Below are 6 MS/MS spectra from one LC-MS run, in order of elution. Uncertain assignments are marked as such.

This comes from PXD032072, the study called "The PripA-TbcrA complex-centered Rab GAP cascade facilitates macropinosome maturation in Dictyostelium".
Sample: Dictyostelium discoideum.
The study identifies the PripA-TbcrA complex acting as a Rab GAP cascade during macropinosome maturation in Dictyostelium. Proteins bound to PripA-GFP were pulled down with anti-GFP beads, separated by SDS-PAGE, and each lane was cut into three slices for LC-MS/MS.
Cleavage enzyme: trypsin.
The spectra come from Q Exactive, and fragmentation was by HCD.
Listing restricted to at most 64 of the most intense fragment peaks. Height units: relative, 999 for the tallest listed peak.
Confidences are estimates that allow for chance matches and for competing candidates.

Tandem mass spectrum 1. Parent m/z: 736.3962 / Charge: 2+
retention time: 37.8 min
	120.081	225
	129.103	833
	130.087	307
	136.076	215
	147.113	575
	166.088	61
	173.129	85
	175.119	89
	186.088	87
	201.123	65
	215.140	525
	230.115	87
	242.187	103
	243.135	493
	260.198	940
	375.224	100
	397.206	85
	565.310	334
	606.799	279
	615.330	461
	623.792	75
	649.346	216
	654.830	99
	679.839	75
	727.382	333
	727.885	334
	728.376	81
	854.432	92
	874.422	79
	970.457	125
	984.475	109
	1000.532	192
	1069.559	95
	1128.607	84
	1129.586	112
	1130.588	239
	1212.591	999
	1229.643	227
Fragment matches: 147.113: y1+ +K, 260.198: y2+ +I, 397.206: y3+ +D[+21.9819], 1128.607: y9+, 1229.643: y10+ +T, 615.330: y10++, 243.135: b2+ +LE, 1212.591: b10+, 606.799: b10++, 129.103: y1-H2O+, 130.087: y1-NH3+, 242.187: y2-H2O+, 654.830: b11-NH3++, 215.140: a2+, 727.382: parent-H2O++, 727.885: parent-NH3++, 230.115: TQ internal, 120.081: immonium F
Best match: LETQSQFKLDIK with a sodium ion in place of a proton (+21.982 Da) (unlocalised)
ID confidence: highly likely

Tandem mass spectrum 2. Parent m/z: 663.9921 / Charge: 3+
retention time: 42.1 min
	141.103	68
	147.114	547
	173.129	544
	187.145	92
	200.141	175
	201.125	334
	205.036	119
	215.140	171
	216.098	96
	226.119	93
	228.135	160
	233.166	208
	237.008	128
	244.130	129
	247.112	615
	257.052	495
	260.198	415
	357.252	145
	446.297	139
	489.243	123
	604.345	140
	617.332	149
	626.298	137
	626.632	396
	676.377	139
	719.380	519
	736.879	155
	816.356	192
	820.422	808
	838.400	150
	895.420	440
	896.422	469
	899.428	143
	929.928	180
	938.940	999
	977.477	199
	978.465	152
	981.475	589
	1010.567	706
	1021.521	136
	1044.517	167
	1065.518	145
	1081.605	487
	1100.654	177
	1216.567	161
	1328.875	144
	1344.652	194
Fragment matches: 147.114: y1+ +K, 260.198: y2+ +L, 446.297: y4+ +SV, 1344.652: y12+, 736.879: y13++ +K, 895.420: y16++ +DSD, 938.940: y17++ +S, 626.298: y17+++, 201.125: b2+ +IS, 816.356: b15++, 215.140: y4-NH3++, 929.928: y17-H2O++, 173.129: a2+
Best match: ISDSDKSTIESETESVLK with a sodium ion in place of a proton (+21.982 Da); the site is not settled
ID confidence: highly likely

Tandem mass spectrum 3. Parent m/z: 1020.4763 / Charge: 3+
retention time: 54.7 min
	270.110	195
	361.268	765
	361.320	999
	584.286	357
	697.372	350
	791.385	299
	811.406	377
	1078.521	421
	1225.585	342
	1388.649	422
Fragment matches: 1078.521: y9+, 1225.585: y10+ +F, 1388.649: y11+ +Y, 584.286: b5+, 697.372: b6+ +L, 811.406: b7+ +N, 270.110: PDG internal
Best match: FDALHLNPDGATDNSTYFSSLHNYTEK at M+2
ID confidence: about even

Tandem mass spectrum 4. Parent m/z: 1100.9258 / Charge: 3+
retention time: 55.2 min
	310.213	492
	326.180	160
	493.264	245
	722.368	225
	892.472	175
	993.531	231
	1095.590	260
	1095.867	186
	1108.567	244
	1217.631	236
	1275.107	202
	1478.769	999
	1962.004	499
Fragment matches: 493.264: y5+, 722.368: y7+ +QT, 892.472: y9+ +AV, 993.531: y10+ +T, 1108.567: y11+ +D, 1962.004: y19+, 1478.769: y28++, 1095.590: b10+, 326.180: b3-H2O+, 310.213: PIV internal
Best match: NTKPIVVDIDDKPLLDTSNLDTAVQTSASTK at M+1
ID confidence: highly likely
PTMs: none
Formula: C141H239N37O53
Calculated monoisotopic mass: 3298.7144 Da

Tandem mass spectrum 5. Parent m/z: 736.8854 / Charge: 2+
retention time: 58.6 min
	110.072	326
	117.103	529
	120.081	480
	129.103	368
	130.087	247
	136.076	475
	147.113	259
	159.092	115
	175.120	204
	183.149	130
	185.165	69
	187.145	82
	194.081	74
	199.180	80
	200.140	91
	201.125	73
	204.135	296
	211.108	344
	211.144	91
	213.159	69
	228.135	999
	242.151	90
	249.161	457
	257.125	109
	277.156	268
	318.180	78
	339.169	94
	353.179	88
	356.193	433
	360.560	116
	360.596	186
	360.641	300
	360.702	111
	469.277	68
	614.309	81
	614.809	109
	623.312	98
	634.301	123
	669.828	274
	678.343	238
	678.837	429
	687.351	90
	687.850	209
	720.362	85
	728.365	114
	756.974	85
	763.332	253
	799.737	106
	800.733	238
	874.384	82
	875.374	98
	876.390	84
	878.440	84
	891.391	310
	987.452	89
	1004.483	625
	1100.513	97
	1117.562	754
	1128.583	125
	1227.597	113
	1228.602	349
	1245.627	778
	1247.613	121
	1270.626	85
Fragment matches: 147.113: y1+ +K, 204.135: y2+ +G, 318.180: y3+ +N, 763.332: y6+ +E[+21.9819]FF, 891.391: y7+ +Q, 1004.483: y8+ +L, 1117.562: y9+ +L, 1245.627: y10+ +Q, 623.312: y10++, 687.351: y11++ +Q, 228.135: b2+ +VQ, 356.193: b3+ +Q, 469.277: b4+ +L, 129.103: y1-H2O+, 130.087: y1-NH3+, 874.384: y7-NH3+, 987.452: y8-NH3+, 1228.602: y10-NH3+, 614.309: y10-H2O++, 614.809: y10-NH3++, 678.343: y11-H2O++, 678.837: y11-NH3++, 211.108: b2-NH3+, 339.169: b3-NH3+, 200.140: a2+, 728.365: parent-NH3++, 242.151: QL internal, 257.125: QQ internal, 120.081: immonium F
Best match: VQQLLQEFFNGK + a sodium ion in place of a proton (+21.982 Da) (site open)
ID confidence: highly likely

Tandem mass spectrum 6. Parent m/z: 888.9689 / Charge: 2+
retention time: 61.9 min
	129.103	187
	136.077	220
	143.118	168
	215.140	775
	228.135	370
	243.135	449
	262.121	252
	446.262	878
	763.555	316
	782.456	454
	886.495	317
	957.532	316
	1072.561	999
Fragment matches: 446.262: y4+, 886.495: y8+, 957.532: y9+ +A, 1072.561: y10+ +D, 243.135: b2+ +EL, 129.103: y1-H2O+, 215.140: a2+, 228.135: NI internal
Best match: ELFNSIDANINVGELK at M+1
ID confidence: highly likely
PTMs: none
Formula: C78H126N20O27
Calculated monoisotopic mass: 1774.9101 Da